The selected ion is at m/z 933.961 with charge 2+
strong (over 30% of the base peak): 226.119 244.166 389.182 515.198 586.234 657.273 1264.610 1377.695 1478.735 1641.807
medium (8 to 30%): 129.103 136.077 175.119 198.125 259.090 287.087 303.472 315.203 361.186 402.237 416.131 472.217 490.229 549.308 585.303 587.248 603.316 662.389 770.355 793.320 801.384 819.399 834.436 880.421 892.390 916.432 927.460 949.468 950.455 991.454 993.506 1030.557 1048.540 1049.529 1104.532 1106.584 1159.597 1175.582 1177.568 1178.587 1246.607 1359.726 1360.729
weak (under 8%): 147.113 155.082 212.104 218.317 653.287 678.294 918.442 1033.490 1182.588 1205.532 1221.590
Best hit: PQYTLSEVDGDLFSAPK
Posterior probability: 0.99
Lower-ranked matches: none close
Formula: C84H127N19O29 | Monoisotopic mass: 1865.9047 Da | Bond coverage: 14 of 16 | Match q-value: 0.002
Annotation:
m/z 147.11: y1
m/z 244.17: y2
m/z 315.20: y3
m/z 402.24: y4
m/z 549.31: y5
m/z 662.39: y6
m/z 834.44: y8
m/z 949.47: y9
m/z 1048.54: y10
m/z 1177.57: y11
m/z 1264.61: y12
m/z 1377.70: y13
m/z 1478.74: y14
m/z 1641.81: y15
m/z 226.12: b2
m/z 389.18: b3
m/z 490.23: b4
m/z 603.32: b5
m/z 819.40: b7
m/z 1033.49: b9
m/z 1205.53: b11
m/z 129.10: y1-H2O
m/z 1246.61: y12-H2O
m/z 472.22: b4-H2O
m/z 585.30: b5-H2O
m/z 801.38: b7-H2O
m/z 198.13: a2
m/z 361.19: a3
m/z 136.08: immonium Y

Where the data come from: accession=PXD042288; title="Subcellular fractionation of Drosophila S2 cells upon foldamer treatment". The sample analysed here came from Drosophila melanogaster. Cells were separated with a subcellular protein fractionation kit with an adapted MNase step, then digested by iST with SP3. Peptides were run on nanoLC C18 with a 50-min gradient and DDA on a Q Exactive HF or Orbitrap Exploris 480. Sample conditions: material: cultured cells; medium: Schneider's Drosophila medium; time: 48 h. The proteins had been digested by trypsin. MS/MS on Q Exactive HF, fragmentation by HCD.